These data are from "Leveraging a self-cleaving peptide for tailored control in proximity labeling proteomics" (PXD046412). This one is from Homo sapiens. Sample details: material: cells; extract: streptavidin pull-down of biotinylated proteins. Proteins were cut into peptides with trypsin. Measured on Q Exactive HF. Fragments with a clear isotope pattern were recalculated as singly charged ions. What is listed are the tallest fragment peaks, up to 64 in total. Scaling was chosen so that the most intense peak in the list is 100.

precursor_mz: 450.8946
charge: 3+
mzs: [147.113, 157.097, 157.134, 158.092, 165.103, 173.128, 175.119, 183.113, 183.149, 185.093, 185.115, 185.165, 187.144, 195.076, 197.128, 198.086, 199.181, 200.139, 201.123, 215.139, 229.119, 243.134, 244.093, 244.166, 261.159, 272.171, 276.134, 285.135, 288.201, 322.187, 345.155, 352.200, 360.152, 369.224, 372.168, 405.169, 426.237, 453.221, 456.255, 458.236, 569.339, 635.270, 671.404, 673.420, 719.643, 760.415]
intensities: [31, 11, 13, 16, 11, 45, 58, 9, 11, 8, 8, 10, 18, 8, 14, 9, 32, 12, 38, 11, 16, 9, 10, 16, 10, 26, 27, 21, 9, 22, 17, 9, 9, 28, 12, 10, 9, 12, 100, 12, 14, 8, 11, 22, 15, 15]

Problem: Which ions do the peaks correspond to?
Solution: [(158.092, "y1-NH3"), (175.119, "y1"), (185.115, "y3++"), (272.171, "y2"), (276.134, "b2"), (352.200, "y3-NH3"), (369.224, "y3"), (456.255, "y4"), (569.339, "y5"), (635.270, "b5")]

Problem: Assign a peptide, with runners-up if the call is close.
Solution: FQETEFLSPPR
Reliability: secure